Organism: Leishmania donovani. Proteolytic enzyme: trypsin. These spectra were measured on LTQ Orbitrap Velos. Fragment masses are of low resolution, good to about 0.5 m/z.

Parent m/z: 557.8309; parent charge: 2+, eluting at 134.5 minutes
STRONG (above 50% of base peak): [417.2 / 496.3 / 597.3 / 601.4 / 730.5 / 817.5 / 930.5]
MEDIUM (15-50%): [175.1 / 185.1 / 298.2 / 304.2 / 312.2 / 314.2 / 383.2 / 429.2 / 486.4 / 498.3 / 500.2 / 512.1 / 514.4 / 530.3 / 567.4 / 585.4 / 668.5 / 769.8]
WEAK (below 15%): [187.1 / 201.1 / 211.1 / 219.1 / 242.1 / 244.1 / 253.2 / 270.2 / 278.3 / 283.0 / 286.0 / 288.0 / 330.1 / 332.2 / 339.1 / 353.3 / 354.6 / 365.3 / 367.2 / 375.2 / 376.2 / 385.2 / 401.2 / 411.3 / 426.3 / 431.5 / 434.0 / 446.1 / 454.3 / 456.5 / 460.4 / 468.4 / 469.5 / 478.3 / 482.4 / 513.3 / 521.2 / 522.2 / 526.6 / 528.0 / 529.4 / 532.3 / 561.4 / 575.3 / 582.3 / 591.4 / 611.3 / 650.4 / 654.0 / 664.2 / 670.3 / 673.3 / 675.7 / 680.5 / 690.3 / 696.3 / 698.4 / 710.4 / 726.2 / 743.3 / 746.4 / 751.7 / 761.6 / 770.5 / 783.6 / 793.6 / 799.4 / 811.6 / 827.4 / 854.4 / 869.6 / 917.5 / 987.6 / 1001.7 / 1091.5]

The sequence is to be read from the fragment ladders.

Given a precursor m/z of 557.8309 and a charge of 2+, the neutral mass equals 1113.647 Da.

Take water plus a proton (19.018) as the start and read the y series from the C-terminus:
y1 175.1: +156.1 = R
y2 304.2: +129.1 = E
y3 417.2: +113.0 = L/I
y4 530.3: +113.1 = L/I
y5 601.4: +71.1 = A
y6 730.5: +129.1 = E
y7 817.5: +87.0 = S
y8 930.5: +113.0 = L/I
y9 1001.7: +71.2 = A
Taking the last y ion from MH+ leaves 113.0 = L/I

b-ion ladder, read starting at the N-terminus, from a single proton (1.007):
b2 185.1: +184.1 = possibly A + L/I, or P + S (order not shown)
b3 298.2: +113.1 = L/I
b4 385.2: +87.0 = S
b5 514.4: +129.2 = E
b6 585.4: +71.0 = A
b7 698.4: +113.0 = L/I
b8 811.6: +113.2 = L/I
From the last b ion to the whole peptide (MH+ - H2O): 285.0 = possibly E + R, or V + W (order not shown)

The peptide matched here is LALSEALLER; its mass is calculated as 1113.639 Da. The ladders do not distinguish L from I.

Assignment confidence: confident
Fragment ions:
175.1  y1
185.1  b2
270.2  a3
298.2  b3
304.2  y2
367.2  b4-H2O
385.2  b4
417.2  y3
496.3  b5-H2O
514.4  b5
530.3  y4
567.4  b6-H2O
585.4  b6
601.4  y5
680.5  b7-H2O
698.4  b7
730.5  y6
783.6  a8
793.6  b8-H2O
799.4  y7-H2O
811.6  b8
817.5  y7
930.5  y8
1001.7  y9